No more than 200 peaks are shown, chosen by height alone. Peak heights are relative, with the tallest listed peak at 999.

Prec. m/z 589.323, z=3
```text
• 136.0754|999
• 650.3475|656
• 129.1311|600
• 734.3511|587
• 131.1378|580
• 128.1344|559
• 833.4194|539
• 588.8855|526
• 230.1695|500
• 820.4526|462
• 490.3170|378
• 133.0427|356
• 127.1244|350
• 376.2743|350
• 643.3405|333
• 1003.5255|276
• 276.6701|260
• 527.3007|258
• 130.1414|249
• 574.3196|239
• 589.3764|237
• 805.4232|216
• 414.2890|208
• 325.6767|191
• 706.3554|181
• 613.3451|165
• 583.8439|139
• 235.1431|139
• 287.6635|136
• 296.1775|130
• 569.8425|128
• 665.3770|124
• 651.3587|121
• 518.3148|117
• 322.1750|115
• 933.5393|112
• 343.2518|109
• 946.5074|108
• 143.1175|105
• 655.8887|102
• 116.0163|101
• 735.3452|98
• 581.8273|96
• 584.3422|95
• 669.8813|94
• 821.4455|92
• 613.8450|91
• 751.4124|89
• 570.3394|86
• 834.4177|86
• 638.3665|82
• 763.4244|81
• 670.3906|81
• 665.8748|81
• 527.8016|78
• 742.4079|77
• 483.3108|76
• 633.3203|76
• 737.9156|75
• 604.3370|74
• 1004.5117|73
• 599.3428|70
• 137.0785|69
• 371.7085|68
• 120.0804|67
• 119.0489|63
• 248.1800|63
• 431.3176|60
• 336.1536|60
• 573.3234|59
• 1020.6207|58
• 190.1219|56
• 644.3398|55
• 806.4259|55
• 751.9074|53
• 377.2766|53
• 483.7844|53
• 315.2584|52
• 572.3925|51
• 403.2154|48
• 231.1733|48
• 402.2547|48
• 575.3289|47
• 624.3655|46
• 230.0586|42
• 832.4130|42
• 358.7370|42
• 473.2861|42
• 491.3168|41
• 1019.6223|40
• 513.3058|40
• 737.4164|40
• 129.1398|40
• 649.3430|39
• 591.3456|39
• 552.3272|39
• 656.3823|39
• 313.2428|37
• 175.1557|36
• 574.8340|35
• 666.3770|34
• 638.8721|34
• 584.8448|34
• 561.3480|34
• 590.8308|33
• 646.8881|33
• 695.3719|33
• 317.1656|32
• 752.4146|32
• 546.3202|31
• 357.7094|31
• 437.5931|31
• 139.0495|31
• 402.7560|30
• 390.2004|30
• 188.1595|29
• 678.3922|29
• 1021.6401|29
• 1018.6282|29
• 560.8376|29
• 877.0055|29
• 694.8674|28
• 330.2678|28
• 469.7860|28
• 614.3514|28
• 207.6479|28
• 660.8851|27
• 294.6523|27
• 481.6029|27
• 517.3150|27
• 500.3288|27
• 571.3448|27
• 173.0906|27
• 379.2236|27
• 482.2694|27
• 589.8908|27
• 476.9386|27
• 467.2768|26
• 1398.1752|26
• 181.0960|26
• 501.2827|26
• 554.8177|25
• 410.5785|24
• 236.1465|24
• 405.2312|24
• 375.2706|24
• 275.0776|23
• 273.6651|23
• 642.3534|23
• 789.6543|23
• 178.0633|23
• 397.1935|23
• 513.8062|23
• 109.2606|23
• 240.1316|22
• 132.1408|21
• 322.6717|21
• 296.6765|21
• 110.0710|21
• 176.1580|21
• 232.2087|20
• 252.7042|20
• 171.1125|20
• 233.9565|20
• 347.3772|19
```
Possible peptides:
1. (tmt)-LAC(cam)C(cam)VIGIC(cam)NK(tmt): 99%
Modified residues: a TMT 6/10/11-plex tag on the N-terminus, carbamidomethylation on C3, carbamidomethylation on C4, carbamidomethylation on C9 and a TMT 6/10/11-plex tag on K11; Formula: C69[13C]8H134N18[15N]2O20S3; Monoisotopic mass: 1764.9454 Da; Backbone bonds with an ion: 10 of 10; From protein: Superoxide dismutase [Cu-Zn] (SOD3, A0A8V0YC78); Location: 205-215; Protein's organism: Gallus gallus; Order not shown by the fragments: none
Interpreted peaks:
| m/z | ion |
|---|---|
| 127.1244 | reporter |
| 128.1344 | reporter |
| 129.1311 | reporter |
| 129.1398 | reporter |
| 130.1414 | reporter |
| 131.1378 | reporter |
| 132.1408 | reporter iso1 |
| 133.0427 | imm(C(cam)) |
| 230.1695 | cleaved tag |
| 231.1733 | cleaved tag iso1 |
| 315.2584 | a1 |
| 317.1656 | y3-NH3^2 |
| 325.6767 | y3^2 |
| 343.2518 | b1 |
| 376.2743 | y1 |
| 377.2766 | y1 iso1 |
| 414.2890 | b2 |
| 467.2768 | y6^2 |
| 473.2861 | y2-NH3 |
| 490.3170 | y2 |
| 491.3168 | y2 iso1 |
| 546.3202 | a3 |
| 574.3196 | b3 |
| 633.3203 | y3-NH3 |
| 650.3475 | y3 |
| 706.3554 | a4 |
| 734.3511 | b4 |
| 763.4244 | y4 |
| 805.4232 | a5 |
| 806.4259 | a5 iso1 |
| 820.4526 | y5 |
| 833.4194 | b5 |
| 834.4177 | b5 iso1 |
| 933.5393 | y6 |
| 946.5074 | b6 |
| 1003.5255 | b7 |

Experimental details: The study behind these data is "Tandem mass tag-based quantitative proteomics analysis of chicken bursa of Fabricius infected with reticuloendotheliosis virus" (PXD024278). Sample species: Gallus gallus. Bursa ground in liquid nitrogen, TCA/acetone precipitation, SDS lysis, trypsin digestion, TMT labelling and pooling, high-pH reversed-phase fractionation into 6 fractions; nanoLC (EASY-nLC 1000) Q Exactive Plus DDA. Sample details: strain: specific-pathogen-free chicken; material: bursa of Fabricius; fraction: 5. Digestion protease: trypsin. Run on Q Exactive Plus, fragmented with HCD.